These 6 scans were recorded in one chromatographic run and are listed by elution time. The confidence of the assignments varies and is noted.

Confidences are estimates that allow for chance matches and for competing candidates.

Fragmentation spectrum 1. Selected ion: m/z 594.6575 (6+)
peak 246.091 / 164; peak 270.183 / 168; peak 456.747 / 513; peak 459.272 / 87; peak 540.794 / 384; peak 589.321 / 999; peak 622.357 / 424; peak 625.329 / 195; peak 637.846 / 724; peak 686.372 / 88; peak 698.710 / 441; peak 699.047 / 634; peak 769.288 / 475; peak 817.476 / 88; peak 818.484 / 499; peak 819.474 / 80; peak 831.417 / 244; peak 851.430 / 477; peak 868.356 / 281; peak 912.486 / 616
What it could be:
1) ERPLEPEPEVVKKPEPAPAPPPPPEPEVRPTR picked at isotope +1 60%
2) something unlisted 40%
Marked peaks:
y9^2+: 540.79
y10^2+: 589.32
b5: 625.33
y11^2+: 637.85
y12^2+: 686.37
b19^3+: 698.71
b19^3+ 13C: 699.05
b7: 851.43

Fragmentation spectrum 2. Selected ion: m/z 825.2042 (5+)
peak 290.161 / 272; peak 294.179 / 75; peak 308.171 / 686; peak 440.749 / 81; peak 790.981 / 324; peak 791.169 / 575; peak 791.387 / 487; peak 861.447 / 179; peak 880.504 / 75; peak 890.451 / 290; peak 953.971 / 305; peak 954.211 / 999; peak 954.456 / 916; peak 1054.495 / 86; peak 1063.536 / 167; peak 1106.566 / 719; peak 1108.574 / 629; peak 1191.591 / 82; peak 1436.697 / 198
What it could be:
1) GIHPDLIDVPKDEVKPEQFDERHADDDEPFSALAFK picked at isotope +2 60%
2) something unlisted 40%
Marked peaks:
b3-H2O: 290.16
y2: 294.18
b3: 308.17
y8^2+: 440.75
b8: 861.45
y8: 880.50
y10-H2O: 1106.57

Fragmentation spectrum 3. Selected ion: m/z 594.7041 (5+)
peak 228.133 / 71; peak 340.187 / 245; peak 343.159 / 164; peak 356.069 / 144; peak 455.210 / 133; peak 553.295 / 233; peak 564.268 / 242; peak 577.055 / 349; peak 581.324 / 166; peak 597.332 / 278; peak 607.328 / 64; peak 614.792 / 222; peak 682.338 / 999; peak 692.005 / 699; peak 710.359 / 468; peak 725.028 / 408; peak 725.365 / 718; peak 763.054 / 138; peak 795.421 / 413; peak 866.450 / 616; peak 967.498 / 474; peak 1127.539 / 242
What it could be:
1) VQDPLEIVGLRETSTTTC[+57.0215]TGVEMFRK picked at isotope +2 45%
2) VQDPLEIVGLRDTTTTTC[+57.0215]TGVEMFRK picked at isotope +2 45%
Different peptides fit this precursor.
Marked peaks, taking the likeliest candidate:
b2: 228.13
int PLE: 340.19
b3: 343.16
int DPLE: 455.21
b5: 553.30
y9^2+: 564.27
y4: 581.32
y10^2+: 614.79
b6: 682.34
y18^3+: 692.01
y5: 710.36
y19^3+: 725.03
y19^3+ 13C: 725.37
b7: 795.42
y7: 866.45
y8: 967.50
y9: 1127.54

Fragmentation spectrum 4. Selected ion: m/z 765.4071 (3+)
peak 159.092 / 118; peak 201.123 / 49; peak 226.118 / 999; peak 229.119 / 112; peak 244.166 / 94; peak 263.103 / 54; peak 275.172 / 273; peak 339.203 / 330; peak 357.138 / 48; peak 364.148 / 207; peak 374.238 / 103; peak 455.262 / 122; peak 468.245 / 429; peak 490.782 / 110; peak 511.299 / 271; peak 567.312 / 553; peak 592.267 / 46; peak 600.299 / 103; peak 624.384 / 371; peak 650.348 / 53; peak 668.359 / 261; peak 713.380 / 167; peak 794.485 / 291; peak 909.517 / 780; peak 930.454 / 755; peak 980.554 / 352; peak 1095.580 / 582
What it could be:
1) GVPQIEVTFDIDAN[+0.9840]GILHVGAK 90%
Mods: deamidation on N14
Error: +1.8 ppm
Backbone bonds with an ion: 9 of 21
Residues whose order the peaks leave open: G1-V2, P3-I11, G15-I16, G20-K22
Marked peaks:
y2-NH3: 201.12
int PQ: 226.12
int EV: 229.12
int FD: 263.10
y3: 275.17
int PQI: 339.20
int TFD: 364.15
y4: 374.24
y9^2+: 455.26
int PQIE: 468.25
y10^2+: 490.78
y5: 511.30
int PQIEV: 567.31
y6: 624.38
int PQIEVT: 668.36
y20^3+: 713.38
y8: 794.49
y9: 909.52
y10: 980.55
y11: 1095.58

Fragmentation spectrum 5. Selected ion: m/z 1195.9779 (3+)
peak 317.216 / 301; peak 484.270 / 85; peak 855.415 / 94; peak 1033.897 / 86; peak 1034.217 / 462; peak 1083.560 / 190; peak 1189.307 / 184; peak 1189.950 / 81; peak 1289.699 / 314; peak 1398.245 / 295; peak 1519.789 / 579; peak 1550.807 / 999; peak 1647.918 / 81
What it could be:
1) ILQEPHASLTEQYQALLKTEGLNIEFLADGIK picked at isotope +3 30%
2) ILQEPHASLTEQYQALLKTEGLNIEFIADGIK picked at isotope +3 30%
3) something unlisted 40%
Mass alone cannot separate the I and L versions.
Marked peaks, taking the likeliest candidate:
y3: 317.22
b4: 484.27
b15^2+: 855.42
p-NH3^3+: 1189.31
y12: 1289.70
y14: 1519.79

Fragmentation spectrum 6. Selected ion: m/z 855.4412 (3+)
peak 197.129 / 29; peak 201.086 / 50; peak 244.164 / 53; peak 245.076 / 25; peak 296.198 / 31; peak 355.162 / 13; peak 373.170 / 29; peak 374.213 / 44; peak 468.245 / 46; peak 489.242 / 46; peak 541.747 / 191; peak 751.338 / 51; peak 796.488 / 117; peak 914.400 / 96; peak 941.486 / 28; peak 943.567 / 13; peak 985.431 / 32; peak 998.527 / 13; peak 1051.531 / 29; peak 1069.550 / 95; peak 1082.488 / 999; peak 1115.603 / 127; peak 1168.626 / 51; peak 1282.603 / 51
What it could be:
1) AEATLGGELVGAVITVPAYFDDAQR picked at isotope +1 99%
Mods: none
Backbone bonds with an ion: 13 of 24
Residues whose order the peaks leave open: A1-E2, A3-T4, L5-V10, T15-V16, F20-D21, A23-R25
Marked peaks:
int VP: 197.13
b2: 201.09
b4-H2O: 355.16
b4: 373.17
y3: 374.21
b5-H2O: 468.25
y4: 489.24
y9^2+: 541.75
y6: 751.34
y7: 914.40
b10: 941.49
y8: 985.43
b11: 998.53
b12-H2O: 1051.53
b12: 1069.55
y9: 1082.49
b13: 1168.63
y11: 1282.60

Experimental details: The sample was obtained from Pseudomonas putida KT2440. Sample conditions: strain: PaW85 (KT2440 isogenic); material: whole cells; genotype: wild type; medium: M9 glucose + casamino acids; time: mid-log phase. enzyme=trypsin. Instrument of acquisition: LTQ Orbitrap XL.